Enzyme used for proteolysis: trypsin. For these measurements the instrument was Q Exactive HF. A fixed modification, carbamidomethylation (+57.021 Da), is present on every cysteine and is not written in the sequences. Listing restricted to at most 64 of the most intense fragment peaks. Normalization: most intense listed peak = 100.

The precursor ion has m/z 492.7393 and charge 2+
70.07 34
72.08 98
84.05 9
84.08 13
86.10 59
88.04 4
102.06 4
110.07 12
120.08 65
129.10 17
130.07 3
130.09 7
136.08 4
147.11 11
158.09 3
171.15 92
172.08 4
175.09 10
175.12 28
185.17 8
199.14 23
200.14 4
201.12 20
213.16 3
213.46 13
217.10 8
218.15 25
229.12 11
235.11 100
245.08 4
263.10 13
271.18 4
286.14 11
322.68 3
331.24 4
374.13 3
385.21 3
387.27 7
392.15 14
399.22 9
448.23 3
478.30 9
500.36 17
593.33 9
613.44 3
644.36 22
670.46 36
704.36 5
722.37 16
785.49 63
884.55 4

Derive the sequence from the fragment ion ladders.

The precursor, m/z 492.7393 with charge state 2+, has neutral mass 983.464 Da.

Series: y; read from: C-terminus; start: water plus a proton (19.018):
y1 147.11: +128.09 = K
y2 218.15: +71.04 = A
y3 331.24: +113.09 = L/I
y4 478.30: +147.06 = F
y5 593.33: +115.03 = D
y6 722.37: +129.04 = E
Last y -> MH+ (whole peptide): 262.10 = a gap that may be D + F (this step gives no order)

b ladder as read from the N-terminus, with a proton (1.007) as the base:
b2 263.10: +262.09 = a gap that may be D + F, or M + M (this step gives no order)
b3 392.15: +129.05 = E

Together the steps give <262.09>EDFLAK, with each open stretch written as its mass. Read L as L or I.

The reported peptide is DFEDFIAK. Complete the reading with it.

DF accounts for the 262.09 gap (calc. 262.095).
Calculated mass 983.460 Da; observed 983.464 Da.

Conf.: 0.99
Labelled peaks:
- 84.05: immonium E-H2O
- 84.08: immonium K-NH3
- 86.10: immonium L/I
- 88.04: a1
- 102.06: immonium E
- 120.08: immonium F
- 129.10: y1-H2O
- 130.09: y1-NH3
- 147.11: y1
- 200.14: y2-H2O
- 201.12: y2-NH3
- 218.15: y2
- 235.11: a2
- 263.10: b2
- 331.24: y3
- 374.13: b3-H2O
- 392.15: b3
- 478.30: y4
- 593.33: y5
- 704.36: y6-H2O
- 722.37: y6
Probable second peptide in the scan: VVDGLLVLR/2 at m/z 492.32, with y1 175.12, b2 199.14, y3 387.27, y4 500.36, y5 613.44, y6 670.46, y7 785.49, y8 884.55